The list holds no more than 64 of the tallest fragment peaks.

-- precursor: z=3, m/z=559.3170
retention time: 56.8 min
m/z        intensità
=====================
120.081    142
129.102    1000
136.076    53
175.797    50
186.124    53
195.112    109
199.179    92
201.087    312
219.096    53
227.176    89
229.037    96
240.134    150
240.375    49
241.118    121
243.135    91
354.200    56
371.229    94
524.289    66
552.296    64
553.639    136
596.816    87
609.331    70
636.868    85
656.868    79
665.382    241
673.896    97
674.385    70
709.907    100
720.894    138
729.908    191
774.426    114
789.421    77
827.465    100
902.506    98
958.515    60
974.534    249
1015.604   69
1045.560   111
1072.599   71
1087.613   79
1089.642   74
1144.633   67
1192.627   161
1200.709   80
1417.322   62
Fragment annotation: y2-H2O 201.087, b12(2+) 665.382, y11 1192.627, b2-H2O 240.134, Imm-F 120.081, precursor-NH3(3+) 553.639, b2-NH3 241.118, y14(2+) 774.426, y10 1045.560, y13(2+) 709.907, b3 371.229, y11(2+) 596.816, b11(2+) 636.868, b12-NH3(2+) 656.868, y9 958.515, b3-NH3 354.200, y2 219.096
Peptide candidates:
1) KELIFSARVLDGKEA (99%)
Mods: none
Chemical formula: C75H126N20O23
Calculated monoisotopic mass: 1674.9305 Da
Bonds covered: 9 of 14
From protein: Methylglutaconyl-CoA hydratase, mitochondrial (AUH, Q13825)
Protein positions: 234-248
Organism: Homo sapiens
Stretches of unproven order: A7-D11, E14-A15

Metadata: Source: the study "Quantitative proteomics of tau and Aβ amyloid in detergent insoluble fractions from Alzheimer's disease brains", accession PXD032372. Taxonomy: Homo sapiens. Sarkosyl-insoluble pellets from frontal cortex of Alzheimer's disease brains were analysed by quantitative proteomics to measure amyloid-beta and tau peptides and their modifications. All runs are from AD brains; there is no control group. Conditions of this sample: material: frontal cortex; clinical group: Alzheimer's disease. Proteins were cut into peptides with Lys-N. Peptides were fragmented with HCD and the spectra were recorded on Orbitrap Eclipse.